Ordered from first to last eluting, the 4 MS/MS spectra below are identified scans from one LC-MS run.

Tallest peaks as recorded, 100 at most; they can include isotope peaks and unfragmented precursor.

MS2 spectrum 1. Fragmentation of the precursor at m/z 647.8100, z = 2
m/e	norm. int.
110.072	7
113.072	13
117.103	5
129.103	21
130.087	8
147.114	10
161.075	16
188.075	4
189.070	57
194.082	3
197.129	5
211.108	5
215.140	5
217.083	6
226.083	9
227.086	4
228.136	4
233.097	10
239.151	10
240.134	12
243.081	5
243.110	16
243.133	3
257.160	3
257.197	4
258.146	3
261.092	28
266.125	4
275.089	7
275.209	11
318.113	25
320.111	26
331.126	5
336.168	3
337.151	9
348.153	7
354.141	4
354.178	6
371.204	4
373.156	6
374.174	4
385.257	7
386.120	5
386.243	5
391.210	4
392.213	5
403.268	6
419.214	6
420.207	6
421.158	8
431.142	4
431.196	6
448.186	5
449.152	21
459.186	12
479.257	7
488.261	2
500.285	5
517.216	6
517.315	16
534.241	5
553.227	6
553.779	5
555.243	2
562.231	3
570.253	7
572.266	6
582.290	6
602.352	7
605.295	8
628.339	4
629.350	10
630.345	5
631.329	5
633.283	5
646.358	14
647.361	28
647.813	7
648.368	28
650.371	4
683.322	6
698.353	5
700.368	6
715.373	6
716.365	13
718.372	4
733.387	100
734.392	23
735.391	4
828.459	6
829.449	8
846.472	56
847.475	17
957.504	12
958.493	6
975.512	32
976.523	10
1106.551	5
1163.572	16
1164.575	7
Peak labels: y1-H2O at 129.103, y1-NH3 at 130.087, y1 at 147.114, a2 at 161.075, b2 at 189.070, internal EI-CO at 215.140, internal SE at 217.083, internal ME-CO at 233.097, internal ME-H2O at 243.081, internal NQ at 243.110, internal EI at 243.133, internal QK at 257.160, y2-H2O at 257.197, internal ME at 261.092, y2 at 275.209, internal GME at 318.113, b3 at 320.111, internal SEN at 331.126, internal NQK at 371.204, internal MEI at 374.174, y3-H2O at 385.257, y3-NH3 at 386.243, y3 at 403.268, a4 at 421.158, b4-H2O at 431.142, internal GMEI at 431.196, b4 at 449.152, internal SENQ at 459.186, y8-H2O++ at 479.257, y8++ at 488.261, y4-NH3 at 500.285, y4 at 517.315, a5 at 534.241, y9++ at 553.779, b5 at 562.231, y10++ at 582.290, y5-H2O at 628.339, p++ at 647.813, y6-H2O at 715.373, y6-NH3 at 716.365, y6 at 733.387, y6 isotope at 734.392, y6 2nd isotope at 735.391, y7-H2O at 828.459, y7-NH3 at 829.449, y7 at 846.472, y7 isotope at 847.475, y8-H2O at 957.504, y8-NH3 at 958.493, y8 at 975.512, y8 isotope at 976.523, y9 at 1106.551, y10 at 1163.572, y10 isotope at 1164.575
Likeliest peptide: MGMEISENQKK
How sure: 99%
Other possibilities: none in contention
Precursor error: -0.2 ppm; Taxon: Homo sapiens

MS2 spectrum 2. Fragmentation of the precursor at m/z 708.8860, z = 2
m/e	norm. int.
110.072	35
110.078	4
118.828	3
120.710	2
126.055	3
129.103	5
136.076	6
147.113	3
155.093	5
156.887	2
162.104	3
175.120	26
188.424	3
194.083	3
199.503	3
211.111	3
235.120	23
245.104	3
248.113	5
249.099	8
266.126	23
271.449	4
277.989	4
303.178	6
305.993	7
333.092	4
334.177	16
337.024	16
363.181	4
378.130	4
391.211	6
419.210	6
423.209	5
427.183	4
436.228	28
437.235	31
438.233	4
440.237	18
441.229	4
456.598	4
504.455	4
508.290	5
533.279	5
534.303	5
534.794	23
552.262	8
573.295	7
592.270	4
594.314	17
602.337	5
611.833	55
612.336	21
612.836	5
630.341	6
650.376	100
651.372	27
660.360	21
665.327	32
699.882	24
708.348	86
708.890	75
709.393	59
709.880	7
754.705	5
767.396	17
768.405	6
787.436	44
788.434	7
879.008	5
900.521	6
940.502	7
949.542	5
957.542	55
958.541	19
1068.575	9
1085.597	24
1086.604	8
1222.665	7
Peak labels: immonium H at 110.072, y1 at 175.120, internal PH at 235.120, internal HQ at 266.126, y2 at 303.178, internal PHQ at 363.181, y3-NH3 at 423.209, y3 at 440.237, y9-NH3++ at 534.794, y10++ at 611.833, y10++ isotope at 612.336, y10++ 2nd isotope at 612.836, b6 at 630.341, y5 at 650.376, y11++ at 660.360, p-H2O++ at 699.882, p++ at 708.890, p++ isotope at 709.393, b7 at 767.396, b7 isotope at 768.405, y6 at 787.436, y6 isotope at 788.434, y7 at 900.521, y8 at 957.542, y8 isotope at 958.541, y9-NH3 at 1068.575, y9 at 1085.597, y9 isotope at 1086.604, y10 at 1222.665
Likeliest peptide: PPHQGLHPIHQR
How sure: 99%
Other possibilities: none in contention
Precursor error: +2.8 ppm; Taxon: Homo sapiens

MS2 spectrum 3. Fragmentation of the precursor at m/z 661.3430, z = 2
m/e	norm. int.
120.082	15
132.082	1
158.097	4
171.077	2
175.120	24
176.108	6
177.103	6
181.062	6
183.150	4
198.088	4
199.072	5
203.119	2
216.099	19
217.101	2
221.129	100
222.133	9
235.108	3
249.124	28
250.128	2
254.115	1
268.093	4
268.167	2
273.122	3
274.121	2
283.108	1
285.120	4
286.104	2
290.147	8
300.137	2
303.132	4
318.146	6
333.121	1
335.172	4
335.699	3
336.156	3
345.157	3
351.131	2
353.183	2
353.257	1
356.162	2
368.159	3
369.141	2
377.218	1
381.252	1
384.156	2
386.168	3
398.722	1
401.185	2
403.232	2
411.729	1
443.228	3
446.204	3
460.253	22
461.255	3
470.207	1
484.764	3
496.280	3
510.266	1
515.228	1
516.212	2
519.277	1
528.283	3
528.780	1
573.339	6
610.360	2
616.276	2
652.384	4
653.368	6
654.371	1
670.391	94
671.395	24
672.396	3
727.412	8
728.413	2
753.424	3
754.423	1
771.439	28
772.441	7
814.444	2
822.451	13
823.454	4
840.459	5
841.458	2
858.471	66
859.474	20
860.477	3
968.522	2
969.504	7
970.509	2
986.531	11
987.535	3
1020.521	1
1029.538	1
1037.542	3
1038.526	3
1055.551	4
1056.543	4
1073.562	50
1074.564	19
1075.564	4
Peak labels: immonium F at 120.082, y1 at 175.120, internal SQ-H2O at 198.088, internal SQ at 216.099, internal SQ isotope at 217.101, a2 at 221.129, a2 isotope at 222.133, internal FS at 235.108, b2 at 249.124, b2 isotope at 250.128, internal PIG at 268.167, y2-NH3 at 273.122, internal SQS-H2O at 285.120, y2 at 290.147, internal SQS at 303.132, b3-H2O at 318.146, y6++ at 335.699, b3 at 336.156, y7-H2O++ at 377.218, internal PIGL at 381.252, y3 at 403.232, y4-NH3 at 443.228, b4-H2O at 446.204, y4 at 460.253, y4 isotope at 461.255, y9-H2O++ at 484.764, internal PIGLD at 496.280, y10-H2O++ at 528.283, y10-H2O++ isotope at 528.780, y5 at 573.339, y6-H2O at 652.384, y6-NH3 at 653.368, y6-NH3 isotope at 654.371, y6 at 670.391, y6 isotope at 671.395, y6 2nd isotope at 672.396, y7-H2O at 753.424, y7-H2O isotope at 754.423, y7 at 771.439, y7 isotope at 772.441, y8-H2O at 840.459, y8-H2O isotope at 841.458, y8 at 858.471, y8 isotope at 859.474, y8 2nd isotope at 860.477, y9-H2O at 968.522, y9-NH3 at 969.504, y9-NH3 isotope at 970.509, y9 at 986.531, y9 isotope at 987.535, y10-H2O at 1055.551, y10 at 1073.562, y10 isotope at 1074.564, y10 2nd isotope at 1075.564
Likeliest peptide: TFSQSTPIGLDR
How sure: 99%
Other possibilities: none in contention
Precursor error: +3.1 ppm; Taxon: Homo sapiens

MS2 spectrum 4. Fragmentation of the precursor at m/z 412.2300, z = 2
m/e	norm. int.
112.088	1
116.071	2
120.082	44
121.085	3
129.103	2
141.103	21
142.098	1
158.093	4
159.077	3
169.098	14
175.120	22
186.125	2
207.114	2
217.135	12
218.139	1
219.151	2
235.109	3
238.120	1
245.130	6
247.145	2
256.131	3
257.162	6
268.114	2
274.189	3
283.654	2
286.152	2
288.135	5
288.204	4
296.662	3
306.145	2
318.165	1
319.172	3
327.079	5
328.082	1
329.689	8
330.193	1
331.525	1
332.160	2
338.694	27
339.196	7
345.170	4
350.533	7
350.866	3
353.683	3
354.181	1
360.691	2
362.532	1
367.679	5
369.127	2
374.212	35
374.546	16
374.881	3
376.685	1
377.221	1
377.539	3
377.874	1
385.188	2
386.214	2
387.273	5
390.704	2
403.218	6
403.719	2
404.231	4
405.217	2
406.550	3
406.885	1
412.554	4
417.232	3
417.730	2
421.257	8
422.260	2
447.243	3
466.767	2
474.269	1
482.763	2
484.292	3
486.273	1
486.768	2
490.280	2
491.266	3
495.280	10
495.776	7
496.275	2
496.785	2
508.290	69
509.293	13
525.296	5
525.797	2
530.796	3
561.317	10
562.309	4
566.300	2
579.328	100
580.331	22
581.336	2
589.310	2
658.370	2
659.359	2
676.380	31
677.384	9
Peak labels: immonium R-NH3 at 112.088, immonium F at 120.082, immonium F isotope at 121.085, internal PA-CO at 141.103, y1-NH3 at 158.093, internal AS at 159.077, internal PA at 169.098, y1 at 175.120, internal SF-CO at 207.114, a2 at 217.135, a2 isotope at 218.139, internal FV-CO at 219.151, internal SF at 235.109, internal PAS-H2O at 238.120, b2 at 245.130, internal FV at 247.145, internal PAS at 256.131, y2-NH3 at 257.162, y2 at 274.189, internal ASF-H2O at 288.135, internal ASF at 306.145, y6-H2O++ at 329.689, y6-H2O++ isotope at 330.193, y6++ at 338.694, y6++ isotope at 339.196, b4-H2O at 385.188, y3-NH3 at 404.231, internal ASFV at 405.217, y3 at 421.257, y3 isotope at 422.260, y4-H2O at 490.280, y4-NH3 at 491.266, y4 at 508.290, y4 isotope at 509.293, y5-H2O at 561.317, y5 at 579.328, y5 isotope at 580.331, y5 2nd isotope at 581.336, y6-H2O at 658.370, y6-NH3 at 659.359, y6 at 676.380, y6 isotope at 677.384
Likeliest peptide: FPASFVR
How sure: 99%
Other possibilities: none in contention
Precursor error: +8.0 ppm

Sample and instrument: Sample from Homo sapiens. Fragmentation type: HCD.